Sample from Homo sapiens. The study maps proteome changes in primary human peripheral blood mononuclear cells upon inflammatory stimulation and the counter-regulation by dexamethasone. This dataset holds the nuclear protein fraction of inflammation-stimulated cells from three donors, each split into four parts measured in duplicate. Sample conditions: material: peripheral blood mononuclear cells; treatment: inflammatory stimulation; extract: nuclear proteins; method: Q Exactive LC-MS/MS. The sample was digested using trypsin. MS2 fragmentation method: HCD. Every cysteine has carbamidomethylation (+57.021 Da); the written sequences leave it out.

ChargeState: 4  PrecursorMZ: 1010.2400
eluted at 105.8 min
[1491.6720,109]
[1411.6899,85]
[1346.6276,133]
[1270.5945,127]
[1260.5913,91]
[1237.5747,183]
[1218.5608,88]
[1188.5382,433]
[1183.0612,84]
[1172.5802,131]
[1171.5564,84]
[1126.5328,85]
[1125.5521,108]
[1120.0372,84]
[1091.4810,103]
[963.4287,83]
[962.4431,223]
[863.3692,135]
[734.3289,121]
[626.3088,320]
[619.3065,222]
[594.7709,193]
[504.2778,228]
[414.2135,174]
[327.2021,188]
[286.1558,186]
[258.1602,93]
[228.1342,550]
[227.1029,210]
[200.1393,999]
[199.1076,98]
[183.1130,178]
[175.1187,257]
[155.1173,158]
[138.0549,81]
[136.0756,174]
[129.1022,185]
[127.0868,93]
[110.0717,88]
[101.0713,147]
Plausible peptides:
- NLVGETNEETSMRNPDRPTHLSLVSAPEVEDDSLER picked at isotope +1 (prob. 0.85)
PTMs: none; Formula: C166H270N50O65S; Intensity explained: 66%; Bonds covered: 12 of 35; Source protein: ATP-dependent RNA helicase DHX8 (DHX8, Q14562); Organism: Homo sapiens; Neutral mass: 4036.931 Da (M+1 peak); Order not fixed by the main ion series: N1-L2, E5-D16, R17-A26, S33-E35
Ion assignments: 110.0717 [imm H], 175.1187 [y1], 199.1076 [internal PT], 200.1393 [a2], 227.1029 [internal PE], 228.1342 [b2], 286.1558 [y2-H2O], 327.2021 [b3], 504.2778 [y4], 594.7709 [y10++], 619.3065 [y5], 734.3289 [y6], 863.3692 [y7], 962.4431 [y8], 963.4287 [b17-H2O++], 1091.4810 [y9], 1125.5521 [y20++], 1188.5382 [y10], 1218.5608 [y32+++], 1237.5747 [y33+++], 1270.5945 [y34+++]